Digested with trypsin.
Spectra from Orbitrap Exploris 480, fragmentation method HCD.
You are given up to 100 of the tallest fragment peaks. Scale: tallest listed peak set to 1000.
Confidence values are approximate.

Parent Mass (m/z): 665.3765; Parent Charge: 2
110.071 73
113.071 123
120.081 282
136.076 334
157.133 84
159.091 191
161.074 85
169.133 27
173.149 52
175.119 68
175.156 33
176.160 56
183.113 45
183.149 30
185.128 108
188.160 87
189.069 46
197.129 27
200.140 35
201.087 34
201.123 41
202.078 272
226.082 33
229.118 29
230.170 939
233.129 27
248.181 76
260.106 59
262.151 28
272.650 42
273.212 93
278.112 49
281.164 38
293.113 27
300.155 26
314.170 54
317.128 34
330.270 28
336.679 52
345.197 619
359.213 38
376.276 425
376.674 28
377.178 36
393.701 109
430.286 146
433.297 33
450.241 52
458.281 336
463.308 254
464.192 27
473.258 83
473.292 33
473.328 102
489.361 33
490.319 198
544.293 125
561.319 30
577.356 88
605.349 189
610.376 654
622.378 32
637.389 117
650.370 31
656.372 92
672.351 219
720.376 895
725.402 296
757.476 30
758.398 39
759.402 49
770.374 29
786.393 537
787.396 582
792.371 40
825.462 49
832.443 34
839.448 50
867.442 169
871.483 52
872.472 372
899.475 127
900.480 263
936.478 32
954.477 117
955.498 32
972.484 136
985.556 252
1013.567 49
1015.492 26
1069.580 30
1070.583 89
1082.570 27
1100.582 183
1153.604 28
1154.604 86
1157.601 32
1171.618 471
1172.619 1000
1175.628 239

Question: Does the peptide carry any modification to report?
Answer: Yes. The peptide carries the following: a TMT 6/10/11-plex tag on the N-terminus and a TMT 6/10/11-plex tag on K7.

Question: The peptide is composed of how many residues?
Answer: Its length is 7 residues.

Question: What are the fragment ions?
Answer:
120.081	immonium F
230.170	tag ion
345.197	b1
376.276	y1
430.286	a2
458.281	b2
463.308	y2
577.356	a3
605.349	b3
610.376	y3
656.372	parent-H2O++
720.376	b4
725.402	y4
839.448	a5
867.442	b5
872.472	y5
954.477	b6
985.556	y6

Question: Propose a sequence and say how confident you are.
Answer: {"[+229.1629]-DLFDFSK[+229.1629]": "99%"}

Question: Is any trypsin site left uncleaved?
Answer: Missed cleavages: none.

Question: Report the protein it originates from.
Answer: Protein-L-isoaspartate O-methyltransferase (EG352_06140, A0AAD0YR69, Chryseobacterium indologenes), residues 114 to 120 (not unique: other genes encoding it, 3).